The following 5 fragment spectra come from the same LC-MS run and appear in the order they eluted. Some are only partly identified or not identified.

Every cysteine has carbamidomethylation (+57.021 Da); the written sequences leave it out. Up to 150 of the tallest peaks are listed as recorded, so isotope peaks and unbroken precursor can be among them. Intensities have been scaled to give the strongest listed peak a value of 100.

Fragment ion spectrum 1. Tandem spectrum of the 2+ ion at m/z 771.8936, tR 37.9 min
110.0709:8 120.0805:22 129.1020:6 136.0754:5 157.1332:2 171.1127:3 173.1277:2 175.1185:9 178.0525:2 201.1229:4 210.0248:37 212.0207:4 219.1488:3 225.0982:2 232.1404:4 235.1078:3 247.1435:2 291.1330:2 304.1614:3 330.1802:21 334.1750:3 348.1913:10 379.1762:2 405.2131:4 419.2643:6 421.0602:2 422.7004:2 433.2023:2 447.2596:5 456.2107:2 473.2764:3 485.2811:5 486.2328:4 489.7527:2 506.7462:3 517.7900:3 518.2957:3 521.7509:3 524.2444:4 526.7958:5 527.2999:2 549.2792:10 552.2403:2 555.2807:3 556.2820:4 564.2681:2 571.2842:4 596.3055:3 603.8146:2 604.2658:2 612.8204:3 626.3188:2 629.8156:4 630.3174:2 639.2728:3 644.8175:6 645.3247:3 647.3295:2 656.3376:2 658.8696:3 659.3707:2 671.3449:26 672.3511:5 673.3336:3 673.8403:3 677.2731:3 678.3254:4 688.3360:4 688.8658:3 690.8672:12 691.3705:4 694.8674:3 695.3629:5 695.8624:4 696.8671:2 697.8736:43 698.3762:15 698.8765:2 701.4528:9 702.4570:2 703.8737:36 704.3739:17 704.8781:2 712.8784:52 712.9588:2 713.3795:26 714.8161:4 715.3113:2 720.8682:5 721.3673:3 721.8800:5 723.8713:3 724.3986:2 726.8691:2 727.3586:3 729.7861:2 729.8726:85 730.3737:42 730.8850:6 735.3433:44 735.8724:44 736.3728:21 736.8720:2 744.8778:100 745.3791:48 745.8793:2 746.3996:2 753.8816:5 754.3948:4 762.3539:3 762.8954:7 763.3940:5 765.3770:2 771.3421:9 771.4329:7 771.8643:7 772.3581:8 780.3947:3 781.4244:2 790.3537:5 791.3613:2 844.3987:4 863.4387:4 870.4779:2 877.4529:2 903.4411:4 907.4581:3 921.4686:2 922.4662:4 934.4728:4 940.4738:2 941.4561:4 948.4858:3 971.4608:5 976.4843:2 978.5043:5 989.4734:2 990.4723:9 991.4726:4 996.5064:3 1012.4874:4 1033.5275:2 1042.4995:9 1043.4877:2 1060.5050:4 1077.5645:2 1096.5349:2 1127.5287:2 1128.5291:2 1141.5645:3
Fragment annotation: 175.12: y1 +R, 232.14: y2 +G, 379.18: y3 +M(ox), 549.28: y5 +GL, 678.33: y6 +E, 735.34: y7 +G, 1096.53: y9 +AK(hex), 201.12: b2 +LS, 348.19: b3 +F, 447.26: b4 +V, 518.30: b5 +A, 485.28: y5-CH4SO, 671.34: y7-CH4SO, 330.18: b3-H2O, 1033.53: b9-H2O, 173.13: a2, 419.26: a4, 762.90: precursor-H2O 2+, 120.08: Imm-F, 672.35: y7-CH4SO 13C, 763.39: precursor-H2O 2+ 13C
Call: LSFVAK(hex)GEGLM(ox)GR
Estimated confidence: 90%
Next best: none close
Intensity explained: 17%

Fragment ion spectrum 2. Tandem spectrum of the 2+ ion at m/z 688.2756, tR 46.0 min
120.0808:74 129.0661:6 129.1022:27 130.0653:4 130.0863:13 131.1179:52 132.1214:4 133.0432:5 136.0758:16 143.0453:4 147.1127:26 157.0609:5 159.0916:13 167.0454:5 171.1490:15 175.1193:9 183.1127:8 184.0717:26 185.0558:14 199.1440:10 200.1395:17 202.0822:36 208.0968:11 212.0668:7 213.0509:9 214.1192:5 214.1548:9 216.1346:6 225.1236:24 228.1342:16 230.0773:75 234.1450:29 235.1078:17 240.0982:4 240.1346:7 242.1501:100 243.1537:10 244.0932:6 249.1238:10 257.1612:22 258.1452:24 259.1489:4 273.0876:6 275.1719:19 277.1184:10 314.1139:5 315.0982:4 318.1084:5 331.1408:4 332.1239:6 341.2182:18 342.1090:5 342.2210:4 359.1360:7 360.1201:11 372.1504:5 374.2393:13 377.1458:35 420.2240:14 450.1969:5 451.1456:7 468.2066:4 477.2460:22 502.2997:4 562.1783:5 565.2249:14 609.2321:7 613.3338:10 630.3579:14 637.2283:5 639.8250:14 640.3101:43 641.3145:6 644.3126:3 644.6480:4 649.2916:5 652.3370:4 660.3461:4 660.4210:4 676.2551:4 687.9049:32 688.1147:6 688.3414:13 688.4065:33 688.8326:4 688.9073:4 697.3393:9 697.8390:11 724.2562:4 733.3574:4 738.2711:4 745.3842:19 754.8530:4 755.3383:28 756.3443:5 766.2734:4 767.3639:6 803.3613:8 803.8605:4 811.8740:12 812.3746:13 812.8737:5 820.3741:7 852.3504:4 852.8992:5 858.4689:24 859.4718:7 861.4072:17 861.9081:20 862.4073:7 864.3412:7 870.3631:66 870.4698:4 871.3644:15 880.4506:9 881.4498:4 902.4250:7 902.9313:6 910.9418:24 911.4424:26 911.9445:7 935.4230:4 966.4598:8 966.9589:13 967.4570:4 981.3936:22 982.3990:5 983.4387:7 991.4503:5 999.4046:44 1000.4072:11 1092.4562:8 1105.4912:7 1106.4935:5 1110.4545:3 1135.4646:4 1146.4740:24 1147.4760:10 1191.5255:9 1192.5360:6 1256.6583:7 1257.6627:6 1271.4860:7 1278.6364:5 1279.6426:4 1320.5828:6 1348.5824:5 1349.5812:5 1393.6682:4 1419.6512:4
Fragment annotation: 147.11: y1 +K, 234.15: y2 +S, 420.22: y3 +W, 477.25: y4 +G, 640.31: y5 +Y, 755.34: y6 +D, 870.36: y7 +N(deam), 999.40: y8 +E, 1146.47: y9 +F, 230.08: b2 +ND, 377.15: b3 +F, 129.10: y1-H2O, 130.09: y1-NH3, 216.13: y2-H2O, 852.35: y7-H2O, 981.39: y8-H2O, 565.22: y9-NH3 2+, 212.07: b2-H2O, 213.05: b2-NH3, 359.14: b3-H2O, 360.12: b3-NH3, 202.08: a2, 249.12: internal-FE-CO, 277.12: internal-FE, 331.14: internal-GWS, 451.15: internal-N(deam)DYG, 120.08: Imm-F, 136.08: Imm-Y, 159.09: Imm-W, 641.31: y5 13C, 756.34: y6 13C, 871.36: y7 13C, 982.40: y8-H2O 13C, 1000.41: y8 13C, 1147.48: y9 13C
Call: NDFEN(deam)DYGWSK
Estimated confidence: 99%
Next best: none close
Intensity explained: 40%

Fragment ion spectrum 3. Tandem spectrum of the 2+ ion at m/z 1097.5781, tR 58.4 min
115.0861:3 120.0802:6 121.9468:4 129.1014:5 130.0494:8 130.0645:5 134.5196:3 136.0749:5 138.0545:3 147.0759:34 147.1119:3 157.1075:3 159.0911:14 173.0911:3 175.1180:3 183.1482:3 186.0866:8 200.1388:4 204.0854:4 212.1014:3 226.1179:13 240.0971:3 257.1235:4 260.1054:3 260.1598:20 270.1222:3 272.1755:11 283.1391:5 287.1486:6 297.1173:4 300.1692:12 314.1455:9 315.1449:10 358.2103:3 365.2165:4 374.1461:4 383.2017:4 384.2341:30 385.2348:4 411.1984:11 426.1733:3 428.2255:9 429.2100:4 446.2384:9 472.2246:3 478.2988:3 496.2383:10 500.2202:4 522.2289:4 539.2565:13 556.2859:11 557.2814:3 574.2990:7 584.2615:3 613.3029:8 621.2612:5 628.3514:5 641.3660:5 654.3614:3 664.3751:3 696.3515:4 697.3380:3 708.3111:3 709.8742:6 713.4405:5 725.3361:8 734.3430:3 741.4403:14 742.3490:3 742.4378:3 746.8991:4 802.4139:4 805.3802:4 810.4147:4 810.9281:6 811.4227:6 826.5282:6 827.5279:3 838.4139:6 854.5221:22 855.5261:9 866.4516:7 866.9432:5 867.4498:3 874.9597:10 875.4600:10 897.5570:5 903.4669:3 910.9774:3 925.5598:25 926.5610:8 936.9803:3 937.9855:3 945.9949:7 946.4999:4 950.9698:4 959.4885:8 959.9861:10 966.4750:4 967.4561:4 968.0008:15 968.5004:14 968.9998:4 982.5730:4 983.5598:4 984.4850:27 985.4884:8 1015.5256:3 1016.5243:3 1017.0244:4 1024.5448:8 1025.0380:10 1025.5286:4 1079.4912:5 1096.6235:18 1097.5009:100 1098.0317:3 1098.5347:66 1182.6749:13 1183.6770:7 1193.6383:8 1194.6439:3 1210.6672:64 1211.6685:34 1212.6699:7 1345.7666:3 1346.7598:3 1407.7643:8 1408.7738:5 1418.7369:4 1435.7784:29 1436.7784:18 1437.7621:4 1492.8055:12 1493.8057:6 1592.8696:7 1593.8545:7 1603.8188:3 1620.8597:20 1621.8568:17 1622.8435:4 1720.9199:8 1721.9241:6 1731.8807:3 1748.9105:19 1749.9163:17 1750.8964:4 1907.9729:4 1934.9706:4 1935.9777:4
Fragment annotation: 147.08: y1 +Q, 260.16: y2 +L, 446.24: y3 +W, 574.30: y4 +Q, 984.49: y8, 384.23: b3 +NLR, 628.35: b5 +PF, 741.44: b6 +L, 854.52: b7 +L, 925.56: b8 +A, 982.57: b9 +G, 1210.67: b11 +NN, 654.36: b12 2+ +P, 1435.78: b13 +Q, 1492.81: b14 +G, 746.90: b14 2+, 1620.86: b15 +Q, 810.93: b15 2+, 1748.91: b16 +Q, 874.96: b16 2+, 968.00: b17 2+ +W, 1024.54: b18 2+ +L, 130.05: y1-NH3, 428.23: y3-H2O, 429.21: y3-NH3, 556.29: y4-H2O, 742.35: y6-NH3, 967.46: y8-NH3, 1193.64: b11-NH3, 1418.74: b13-NH3, 709.87: b13-NH3 2+, 1603.82: b15-NH3, 802.41: b15-NH3 2+, 1731.88: b16-NH3, 866.45: b16-NH3 2+, 959.49: b17-NH3 2+, 1015.53: b18-H2O 2+, 200.14: a2, 713.44: a6, 826.53: a7, 1182.67: a11, 1592.87: a15, 1720.92: a16, 186.09: internal-QG, 212.10: internal-NP, 226.12: internal-PQ, 257.12: internal-QQ, 272.18: internal-WL-CO, 283.14: internal-PQG, 287.15: internal-QW-CO, 300.17: internal-WL, 314.15: internal-QGQ, 315.14: internal-QW, 358.21: internal-PFL, 411.20: internal-PQGQ, 500.22: internal-GQQW, 539.26: internal-PQGQQ, 725.34: internal-PQGQQW, 120.08: Imm-F, 159.09: Imm-W, 385.23: b3 13C, 742.44: b6 13C, 811.42: b15 2+ 13C, 827.53: a7 13C, 855.53: b7 13C, 875.46: b16 2+ 13C, 926.56: b8 13C, 959.99: b17-NH3 2+ 13C, 968.50: b17 2+ 13C, 969.00: b17 2+ 13C2, 985.49: y8 13C, 1025.04: b18 2+ 13C, 1183.68: a11 13C, 1194.64: b11-NH3 13C, 1211.67: b11 13C, 1212.67: b11 13C2, 1436.78: b13 13C, 1493.81: b14 13C, 1621.86: b15 13C, 1721.92: a16 13C, 1749.92: b16 13C
Call: NLRPFLLAGNNPQGQQWLQ
Estimated confidence: 50%
Next best: NLRPFLIAGNNPQGQQWLQ, probability 50%

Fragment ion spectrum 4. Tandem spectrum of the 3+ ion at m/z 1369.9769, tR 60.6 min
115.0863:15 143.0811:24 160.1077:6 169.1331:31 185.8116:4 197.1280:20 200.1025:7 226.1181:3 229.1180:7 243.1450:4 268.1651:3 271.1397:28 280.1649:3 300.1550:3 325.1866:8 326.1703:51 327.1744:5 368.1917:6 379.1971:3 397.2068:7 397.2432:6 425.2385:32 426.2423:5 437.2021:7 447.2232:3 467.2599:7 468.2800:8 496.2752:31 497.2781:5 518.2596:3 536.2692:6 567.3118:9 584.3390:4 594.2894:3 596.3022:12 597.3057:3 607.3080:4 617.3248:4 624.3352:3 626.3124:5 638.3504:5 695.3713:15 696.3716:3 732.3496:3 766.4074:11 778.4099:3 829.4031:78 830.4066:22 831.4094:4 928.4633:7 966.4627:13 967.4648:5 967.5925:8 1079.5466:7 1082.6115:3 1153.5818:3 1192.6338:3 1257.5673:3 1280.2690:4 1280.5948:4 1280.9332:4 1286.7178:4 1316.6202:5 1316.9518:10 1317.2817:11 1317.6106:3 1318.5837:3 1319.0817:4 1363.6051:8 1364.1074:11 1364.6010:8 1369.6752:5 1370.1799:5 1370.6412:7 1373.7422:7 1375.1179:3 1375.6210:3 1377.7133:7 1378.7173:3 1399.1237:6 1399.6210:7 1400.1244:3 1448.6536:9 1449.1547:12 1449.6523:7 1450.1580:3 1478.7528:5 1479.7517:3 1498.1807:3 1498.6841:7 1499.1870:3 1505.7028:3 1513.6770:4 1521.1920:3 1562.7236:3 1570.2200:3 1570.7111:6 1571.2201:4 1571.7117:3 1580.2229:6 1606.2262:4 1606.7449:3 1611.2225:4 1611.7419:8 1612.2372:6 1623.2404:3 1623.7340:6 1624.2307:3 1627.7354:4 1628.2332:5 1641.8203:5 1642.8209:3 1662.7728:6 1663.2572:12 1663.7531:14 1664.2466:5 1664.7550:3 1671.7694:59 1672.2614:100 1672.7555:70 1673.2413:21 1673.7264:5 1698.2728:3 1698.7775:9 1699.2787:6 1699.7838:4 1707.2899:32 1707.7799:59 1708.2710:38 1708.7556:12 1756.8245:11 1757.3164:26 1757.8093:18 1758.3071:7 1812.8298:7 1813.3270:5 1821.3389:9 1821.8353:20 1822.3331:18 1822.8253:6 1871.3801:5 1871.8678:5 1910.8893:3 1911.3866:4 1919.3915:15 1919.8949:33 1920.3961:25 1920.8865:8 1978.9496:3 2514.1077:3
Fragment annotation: 617.32: y7, 732.35: y8 +N(deam), 829.40: y9 +P, 966.46: y10 +H, 1079.55: y11 +L, 1192.63: y12 +I, 1377.71: y14 +GQ, 1478.75: y15 +T, 1641.82: y16 +Y, 1978.95: y19 +SSY, 1318.58: y24 2+, 1375.12: y25 2+ +L, 1448.65: y26 2+ +F, 1498.18: y27 2+ +V, 1623.24: y29 2+ +SY, 1671.77: y30 2+ +P, 1707.29: y31 2+ +A, 1756.82: y32 2+ +V, 1821.34: y33 2+ +E, 1919.39: y35 2+ +PV, 143.08: b2 +AA, 271.14: b3 +Q, 368.19: b4 +P, 467.26: b5 +V, 596.30: b6 +E, 695.37: b7 +V, 766.41: b8 +A, 1662.77: y30-H2O 2+, 1698.27: y31-H2O 2+, 1698.78: y31-NH3 2+, 1812.83: y33-NH3 2+, 1910.89: y35-NH3 2+, 1562.72: b28-H2O 2+, 115.09: a2, 243.15: a3, 169.13: internal-PV-CO, 197.13: internal-PV, 200.10: internal-AQ, 226.12: internal-QP, 229.12: internal-VE, 268.17: internal-VAP, 300.16: internal-EVA, 325.19: internal-QPV, 326.17: internal-PVE, 397.21: internal-EVAP, 425.24: internal-PVEV, 447.22: internal-PSYV, 496.28: internal-PVEVA, 594.29: internal-PSYVF, 327.17: internal-PVE 13C, 426.24: internal-PVEV 13C, 497.28: internal-PVEVA 13C, 597.31: b6 13C, 696.37: b7 13C, 830.41: y9 13C, 831.41: y9 13C2, 967.46: y10 13C, 1319.08: y24 2+ 13C, 1375.62: y25 2+ 13C, 1378.72: y14 13C, 1449.15: y26 2+ 13C, 1449.65: y26 2+ 13C2, 1450.16: y26 2+ 13C3, 1479.75: y15 13C, 1498.68: y27 2+ 13C, 1499.19: y27 2+ 13C2, 1623.73: y29 2+ 13C, 1624.23: y29 2+ 13C2, 1642.82: y16 13C, 1672.26: y30 2+ 13C, 1672.76: y30 2+ 13C2, 1699.28: y31-NH3 2+ 13C, 1699.78: y31-NH3 2+ 13C2, 1707.78: y31 2+ 13C, 1708.27: y31 2+ 13C2, 1757.32: y32 2+ 13C, 1757.81: y32 2+ 13C2, 1758.31: y32 2+ 13C3, 1813.33: y33-NH3 2+ 13C, 1821.84: y33 2+ 13C, 1822.33: y33 2+ 13C2, 1822.83: y33 2+ 13C3, 1911.39: y35-NH3 2+ 13C, 1919.89: y35 2+ 13C, 1920.40: y35 2+ 13C2, 1920.89: y35 2+ 13C3
Call: AAQPVEVAPSYVFLACEHCSSYYTGQILHPN(deam)GGSIVNA
Estimated confidence: 95%
Next best: none close
Intensity explained: 77%

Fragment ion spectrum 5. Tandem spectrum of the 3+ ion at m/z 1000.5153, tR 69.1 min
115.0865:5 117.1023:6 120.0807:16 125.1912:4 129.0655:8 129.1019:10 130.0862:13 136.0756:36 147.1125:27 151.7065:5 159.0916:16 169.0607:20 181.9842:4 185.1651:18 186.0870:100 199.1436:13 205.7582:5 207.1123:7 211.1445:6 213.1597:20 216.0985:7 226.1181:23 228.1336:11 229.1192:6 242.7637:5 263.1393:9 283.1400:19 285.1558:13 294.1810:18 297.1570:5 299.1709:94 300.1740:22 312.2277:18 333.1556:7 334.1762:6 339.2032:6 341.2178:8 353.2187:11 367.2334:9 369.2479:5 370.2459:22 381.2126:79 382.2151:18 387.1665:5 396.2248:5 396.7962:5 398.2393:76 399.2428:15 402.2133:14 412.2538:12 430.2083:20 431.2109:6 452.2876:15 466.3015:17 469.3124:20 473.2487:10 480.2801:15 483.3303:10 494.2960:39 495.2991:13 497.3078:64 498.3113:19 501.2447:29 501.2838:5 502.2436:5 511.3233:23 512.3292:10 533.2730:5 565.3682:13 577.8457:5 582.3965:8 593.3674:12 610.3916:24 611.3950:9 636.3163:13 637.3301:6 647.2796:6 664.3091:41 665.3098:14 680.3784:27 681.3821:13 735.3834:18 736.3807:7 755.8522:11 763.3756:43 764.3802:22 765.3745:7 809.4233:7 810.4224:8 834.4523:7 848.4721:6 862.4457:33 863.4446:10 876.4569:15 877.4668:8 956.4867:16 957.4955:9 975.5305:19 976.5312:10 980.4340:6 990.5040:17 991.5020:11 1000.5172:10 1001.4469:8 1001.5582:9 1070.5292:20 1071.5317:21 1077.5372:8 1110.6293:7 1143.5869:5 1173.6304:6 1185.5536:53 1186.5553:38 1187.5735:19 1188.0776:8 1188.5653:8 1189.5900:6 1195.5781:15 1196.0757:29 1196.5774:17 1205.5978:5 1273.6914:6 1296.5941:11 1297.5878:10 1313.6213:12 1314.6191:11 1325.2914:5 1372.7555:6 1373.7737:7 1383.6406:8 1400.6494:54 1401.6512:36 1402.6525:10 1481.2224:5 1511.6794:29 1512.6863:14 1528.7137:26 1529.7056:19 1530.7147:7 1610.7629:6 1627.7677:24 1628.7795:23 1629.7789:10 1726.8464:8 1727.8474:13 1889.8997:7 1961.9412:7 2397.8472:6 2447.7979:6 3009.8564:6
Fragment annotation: 147.11: y1 +K, 294.18: y2 +F, 381.21: y3 +S, 494.30: y4 +I, 680.38: y5 +W, 809.42: y6 +E, 956.49: y7 +F, 1070.53: y8 +N, 1185.55: y9 +N(deam), 1313.62: y10 +Q, 1400.65: y11 +S, 1528.71: y12 +Q, 1627.77: y13 +V, 1726.85: y14 +V, 1889.90: y15 +Y, 1195.58: y20 2+, 186.09: b2 +GQ, 299.17: b3 +L, 398.24: b4 +V, 497.31: b5 +V, 610.39: b6 +I, 1110.63: b11, 1273.69: b12 +Y, 1372.76: b13 +V, 129.10: y1-H2O, 130.09: y1-NH3, 1296.59: y10-NH3, 1511.68: y12-NH3, 755.85: y12-H2O 2+, 169.06: b2-NH3, 480.28: b5-NH3, 593.37: b6-NH3, 370.25: a4, 469.31: a5, 582.40: a6, 1000.52: precursor 3+, 185.17: internal-LV-CO, 199.14: internal-VV, 211.14: internal-IP, 213.16: internal-LV, 216.10: internal-QS, 226.12: internal-PQ, 228.13: internal-VQ, 263.14: internal-YV, 283.14: internal-PQG, 312.23: internal-LVV, 333.16: internal-QGF, 334.18: internal-AYV, 339.20: internal-IPQ, 341.22: internal-QLV, 396.22: internal-IPQG, 430.21: internal-PQGF, 501.24: internal-PQGFA, 664.31: internal-PQGFAY, 120.08: Imm-F, 136.08: Imm-Y, 159.09: Imm-W, 300.17: b3 13C, 382.22: y3 13C, 399.24: b4 13C, 431.21: internal-PQGF 13C, 495.30: y4 13C, 498.31: b5 13C, 502.24: internal-PQGFA 13C, 611.40: b6 13C, 665.31: internal-PQGFAY 13C, 681.38: y5 13C, 957.50: y7 13C, 1071.53: y8 13C, 1186.56: y9 13C, 1196.08: y20 2+ 13C, 1196.58: y20 2+ 13C2, 1297.59: y10-NH3 13C, 1314.62: y10 13C, 1401.65: y11 13C, 1402.65: y11 13C2, 1512.69: y12-NH3 13C, 1529.71: y12 13C, 1530.71: y12 13C2, 1628.78: y13 13C, 1629.78: y13 13C2, 1727.85: y14 13C
Call: GQLVVIPQGFAYVVQSQN(deam)NFEWISFK
Estimated confidence: 80%
Next best: GQLVVIPQGFAYVVQSQNN(deam)FEWISFK, probability 15%

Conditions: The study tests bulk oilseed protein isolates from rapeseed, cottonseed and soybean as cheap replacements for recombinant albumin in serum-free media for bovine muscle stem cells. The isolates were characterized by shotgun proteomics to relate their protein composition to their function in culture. Sample details: organism: Brassica napus; material: rapeseed protein isolate; extract: alkaline extraction, acid precipitation, soluble at pH 7.2, ultrafiltration 3 kDa. Peptides were generated by digestion with trypsin. The peptide ions were fragmented by HCD; the mass spectrometer was Orbitrap Exploris 480.